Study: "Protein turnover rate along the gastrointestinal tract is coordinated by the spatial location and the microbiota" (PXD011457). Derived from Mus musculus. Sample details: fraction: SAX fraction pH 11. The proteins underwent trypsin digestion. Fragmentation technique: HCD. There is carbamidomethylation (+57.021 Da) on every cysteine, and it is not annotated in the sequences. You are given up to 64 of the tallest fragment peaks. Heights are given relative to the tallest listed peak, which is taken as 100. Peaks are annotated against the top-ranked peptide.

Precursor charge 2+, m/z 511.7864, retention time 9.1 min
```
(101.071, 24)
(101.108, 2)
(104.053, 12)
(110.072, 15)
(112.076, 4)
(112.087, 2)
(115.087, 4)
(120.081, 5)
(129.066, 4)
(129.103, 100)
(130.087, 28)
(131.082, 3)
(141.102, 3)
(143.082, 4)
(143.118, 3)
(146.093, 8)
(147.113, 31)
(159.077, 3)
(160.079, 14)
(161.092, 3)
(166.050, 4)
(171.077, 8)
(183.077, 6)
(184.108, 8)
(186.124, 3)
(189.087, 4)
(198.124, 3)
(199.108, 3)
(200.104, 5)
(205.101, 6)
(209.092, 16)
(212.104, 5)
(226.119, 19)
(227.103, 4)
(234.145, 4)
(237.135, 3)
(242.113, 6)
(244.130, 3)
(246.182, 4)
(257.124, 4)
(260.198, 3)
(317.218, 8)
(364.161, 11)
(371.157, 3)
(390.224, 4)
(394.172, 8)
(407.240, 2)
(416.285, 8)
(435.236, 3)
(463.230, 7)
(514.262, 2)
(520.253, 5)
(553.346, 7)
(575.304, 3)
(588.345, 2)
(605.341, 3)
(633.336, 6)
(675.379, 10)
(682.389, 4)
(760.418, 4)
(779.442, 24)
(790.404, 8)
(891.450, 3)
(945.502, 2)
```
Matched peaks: y1 +K = 147.113, y2 +L = 260.198, y3 +G = 317.218, y4 +V = 416.285, y5 +H = 553.346, y6 +E = 682.389, y7 +P = 779.442, y7²⁺ = 390.224, b2 +DK = 244.130, y1-H2O = 129.103, y1-NH3 = 130.087, b2-H2O = 226.119, b2-NH3 = 227.103, int(PEH) = 364.161, int(HVGL) = 407.240, int(PEHV) = 463.230, int(PEHVG) = 520.253, int(PEHVGL) = 633.336, immonium K = 101.108, immonium H = 110.072
Sequence: DKPEHVGLK
Probability correct: 99%
Mods: none; Error: +2.5 ppm; Bond coverage: 7 of 8; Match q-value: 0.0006; Observed mass: 1021.558 Da